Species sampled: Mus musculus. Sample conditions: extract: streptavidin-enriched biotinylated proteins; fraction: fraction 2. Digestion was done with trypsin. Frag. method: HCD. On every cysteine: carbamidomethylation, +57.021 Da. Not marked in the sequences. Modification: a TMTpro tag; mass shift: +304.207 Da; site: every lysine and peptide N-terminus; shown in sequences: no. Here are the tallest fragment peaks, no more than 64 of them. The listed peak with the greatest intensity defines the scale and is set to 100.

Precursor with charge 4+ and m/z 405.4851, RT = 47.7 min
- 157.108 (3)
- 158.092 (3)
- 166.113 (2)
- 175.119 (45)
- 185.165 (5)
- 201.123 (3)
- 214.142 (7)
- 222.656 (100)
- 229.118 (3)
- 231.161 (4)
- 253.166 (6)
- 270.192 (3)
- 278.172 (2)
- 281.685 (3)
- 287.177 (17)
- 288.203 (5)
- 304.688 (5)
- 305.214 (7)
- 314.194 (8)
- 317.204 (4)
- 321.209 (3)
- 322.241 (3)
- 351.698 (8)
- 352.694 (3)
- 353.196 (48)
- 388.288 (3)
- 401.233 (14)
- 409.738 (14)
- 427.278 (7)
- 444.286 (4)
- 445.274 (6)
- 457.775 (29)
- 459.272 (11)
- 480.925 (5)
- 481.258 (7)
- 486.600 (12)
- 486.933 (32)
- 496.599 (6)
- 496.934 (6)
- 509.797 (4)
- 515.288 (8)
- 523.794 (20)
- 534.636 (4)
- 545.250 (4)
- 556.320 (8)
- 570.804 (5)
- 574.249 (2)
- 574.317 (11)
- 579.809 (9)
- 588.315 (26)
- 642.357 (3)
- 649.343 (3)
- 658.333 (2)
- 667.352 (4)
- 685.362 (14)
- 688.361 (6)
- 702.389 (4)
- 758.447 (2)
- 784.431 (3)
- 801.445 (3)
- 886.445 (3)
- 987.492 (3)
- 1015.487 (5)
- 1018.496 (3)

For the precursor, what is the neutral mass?
Subtract 1.00728 from the m/z and multiply the result by 4: 1617.911 Da.

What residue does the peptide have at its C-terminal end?
Residue: arginine (R).

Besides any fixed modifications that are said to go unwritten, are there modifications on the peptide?
No modifications to list.

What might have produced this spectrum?
REDLVEEIRR (0.99)

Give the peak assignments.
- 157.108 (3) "y1-H2O"
- 158.092 (3) "y1-NH3"
- 166.113 (2) "y2++"
- 175.119 (45) "y1"
- 185.165 (5) "?"
- 201.123 (3) "internal DL-CO"
- 214.142 (7) "y3-NH3++"
- 222.656 (100) "y3++"
- 229.118 (3) "internal DL"
- 231.161 (4) "b1++"
- 253.166 (6) "?"
- 270.192 (3) "internal IR"
- 278.172 (2) "y4-H2O++"
- 281.685 (3) "?"
- 287.177 (17) "y4++"
- 288.203 (5) "?"
- 304.688 (5) "?"
- 305.214 (7) "intact tag"
- 314.194 (8) "y2-NH3"
- 317.204 (4) "?"
- 321.209 (3) "?"
- 322.241 (3) "?"
- 351.698 (8) "y5++"
- 352.694 (3) "?"
- 353.196 (48) "b3++"
- 388.288 (3) "?"
- 401.233 (14) "y6++"
- 409.738 (14) "b4++"
- 427.278 (7) "y3-NH3"
- 444.286 (4) "?"
- 445.274 (6) "?"
- 457.775 (29) "y7++"
- 459.272 (11) "b5++"
- 480.925 (5) "?"
- 481.258 (7) "?"
- 486.600 (12) "?"
- 486.933 (32) "?"
- 496.599 (6) "?"
- 496.934 (6) "?"
- 509.797 (4) "?"
- 515.288 (8) "y8++"
- 523.794 (20) "b6++"
- 534.636 (4) "?"
- 545.250 (4) "?"
- 556.320 (8) "y4-NH3"
- 570.804 (5) "y9-H2O++"
- 574.249 (2) "?"
- 574.317 (11) "?"
- 579.809 (9) "y9++"
- 588.315 (26) "b7++"
- 642.357 (3) "?"
- 649.343 (3) "?"
- 658.333 (2) "?"
- 667.352 (4) "?"
- 685.362 (14) "y5-NH3"
- 688.361 (6) "b3-NH3"
- 702.389 (4) "y5"
- 758.447 (2) "?"
- 784.431 (3) "y6-NH3"
- 801.445 (3) "?"
- 886.445 (3) "?"
- 987.492 (3) "?"
- 1015.487 (5) "?"
- 1018.496 (3) "?"

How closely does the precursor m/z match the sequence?
The calculated m/z is 405.4854, so the error is -0.6 ppm.

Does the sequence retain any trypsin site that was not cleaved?
Number missed: 2, directly after R1 and R9.

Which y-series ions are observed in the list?
y1, y2, y3, y4, y5, y6, y7, y8 and y9.

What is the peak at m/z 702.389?
The ion y5 accounts for m/z 702.389: the last 5 residues (EEIRR), charge 1+.